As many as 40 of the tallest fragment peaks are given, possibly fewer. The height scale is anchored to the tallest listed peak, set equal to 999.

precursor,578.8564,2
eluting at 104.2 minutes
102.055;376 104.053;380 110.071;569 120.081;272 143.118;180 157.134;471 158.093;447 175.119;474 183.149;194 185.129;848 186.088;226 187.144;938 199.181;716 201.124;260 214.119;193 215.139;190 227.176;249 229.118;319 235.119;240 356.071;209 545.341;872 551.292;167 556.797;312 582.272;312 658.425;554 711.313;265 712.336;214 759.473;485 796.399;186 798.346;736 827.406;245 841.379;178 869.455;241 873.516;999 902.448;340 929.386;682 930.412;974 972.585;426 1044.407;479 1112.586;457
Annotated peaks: none made
Best match: no reliable match
Measured neutral mass: 1155.698 Da

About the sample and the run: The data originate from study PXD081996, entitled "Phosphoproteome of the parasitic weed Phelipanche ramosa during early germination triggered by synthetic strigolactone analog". The study examines protein phosphorylation changes in conditioned seeds of the root parasitic weed branched broomrape during early germination induced by the synthetic strigolactone analog rac-GR24. Conditioned seeds were treated with GR24 or water for 30 min and 6 h, and peptides before and after phosphopeptide enrichment were profiled. Only one run is deposited here. Recorded for this sample: organism: Phelipanche ramosa; material: seeds. Proteins were subjected to digestion with trypsin. Acquired on Orbitrap Exploris 240 with HCD.